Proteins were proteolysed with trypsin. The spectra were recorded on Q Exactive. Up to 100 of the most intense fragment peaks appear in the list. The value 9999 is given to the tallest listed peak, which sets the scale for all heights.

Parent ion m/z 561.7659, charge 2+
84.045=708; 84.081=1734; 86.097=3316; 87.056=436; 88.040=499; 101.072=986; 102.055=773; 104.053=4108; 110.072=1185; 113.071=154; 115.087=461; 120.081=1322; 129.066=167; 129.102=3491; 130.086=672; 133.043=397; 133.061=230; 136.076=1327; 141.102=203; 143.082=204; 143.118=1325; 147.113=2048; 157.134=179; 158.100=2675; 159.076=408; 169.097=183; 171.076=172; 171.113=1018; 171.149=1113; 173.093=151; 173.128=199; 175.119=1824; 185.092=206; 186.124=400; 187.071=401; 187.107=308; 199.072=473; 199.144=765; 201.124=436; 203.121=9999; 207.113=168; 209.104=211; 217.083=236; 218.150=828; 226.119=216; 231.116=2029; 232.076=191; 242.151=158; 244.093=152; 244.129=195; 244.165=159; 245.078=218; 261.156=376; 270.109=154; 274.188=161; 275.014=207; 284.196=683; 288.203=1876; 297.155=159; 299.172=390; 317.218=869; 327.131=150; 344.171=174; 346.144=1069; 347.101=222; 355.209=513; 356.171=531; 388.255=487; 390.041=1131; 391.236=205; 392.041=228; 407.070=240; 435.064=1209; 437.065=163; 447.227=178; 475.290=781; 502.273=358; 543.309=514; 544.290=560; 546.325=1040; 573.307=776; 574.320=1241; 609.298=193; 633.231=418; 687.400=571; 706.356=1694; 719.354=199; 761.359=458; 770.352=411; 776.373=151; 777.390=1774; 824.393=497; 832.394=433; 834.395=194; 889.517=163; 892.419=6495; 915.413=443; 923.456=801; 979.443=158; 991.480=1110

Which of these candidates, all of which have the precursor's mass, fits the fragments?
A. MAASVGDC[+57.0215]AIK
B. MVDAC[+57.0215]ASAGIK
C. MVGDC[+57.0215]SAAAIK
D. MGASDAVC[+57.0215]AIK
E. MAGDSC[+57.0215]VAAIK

Choose B, MVDAC[+57.0215]ASAGIK.

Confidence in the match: 99%
Marked peaks: y1 at 147.11, y3 at 317.22, y4 at 388.26, y5 at 475.29, y6 at 546.33, y7 at 706.36, y8 at 777.39, y9 at 892.42, y10 at 991.48, b2 at 231.12, b3 at 346.14, y1-H2O at 129.10, y1-NH3 at 130.09, a2 at 203.12, int AG-CO at 101.07, int AG at 129.07, int GI-CO at 143.12, int AS at 159.08, int GI at 171.11, int DA at 187.07, int AC[+57.0215] at 232.08, int AGI at 242.15, int DAC[+57.0215] at 347.10, immonium K-NH3 at 84.08, immonium L/I at 86.10, immonium D at 88.04, immonium M at 104.05, immonium C(cam) at 133.04